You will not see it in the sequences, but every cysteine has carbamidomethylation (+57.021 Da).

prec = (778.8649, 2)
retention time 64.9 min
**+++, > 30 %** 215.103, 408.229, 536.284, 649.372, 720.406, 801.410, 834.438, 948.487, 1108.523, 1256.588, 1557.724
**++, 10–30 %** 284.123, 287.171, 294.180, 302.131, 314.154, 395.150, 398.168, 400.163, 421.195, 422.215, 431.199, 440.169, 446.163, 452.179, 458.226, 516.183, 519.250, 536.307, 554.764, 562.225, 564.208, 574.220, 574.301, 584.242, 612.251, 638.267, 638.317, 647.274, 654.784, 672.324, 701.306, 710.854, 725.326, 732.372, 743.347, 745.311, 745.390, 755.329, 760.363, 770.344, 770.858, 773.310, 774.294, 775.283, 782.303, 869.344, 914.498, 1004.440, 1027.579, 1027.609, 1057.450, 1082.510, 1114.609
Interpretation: VDSFCNNALQNFK
Est. probability: 99%
Competing matches: nothing close
Mods: only the fixed ones
Molecular formula: C67H101N19O22S
Precursor error: +4.1 ppm
Intensity explained: 42%
Bond coverage: 10 of 12
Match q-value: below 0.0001
Protein: Uncharacterized protein C18B11.03c (SPAC18B11.03c, Q09710)
Residues: 92-104
Order not fixed by the main ion series: V1-D2, F12-K13
Ions assigned: y4 at 536.28; y8 at 948.49; y6 at 720.41; y7 at 834.44; y3 at 408.23; y9 at 1108.52; y5 at 649.37; b2 at 215.10; b3 at 302.13; b4-H2O at 431.20; y9 2+ at 554.76; precursor-NH3 2+ at 770.34; y2 at 294.18; y4-NH3 at 519.25; b3-H2O at 284.12

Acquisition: The sample was prepared from Schizosaccharomyces pombe 927. The sample: material: mitochondria; extract: anti-cMyc immunoprecipitate. Cleavage enzyme: trypsin. Measurements were performed with timsTOF Pro as the instrument.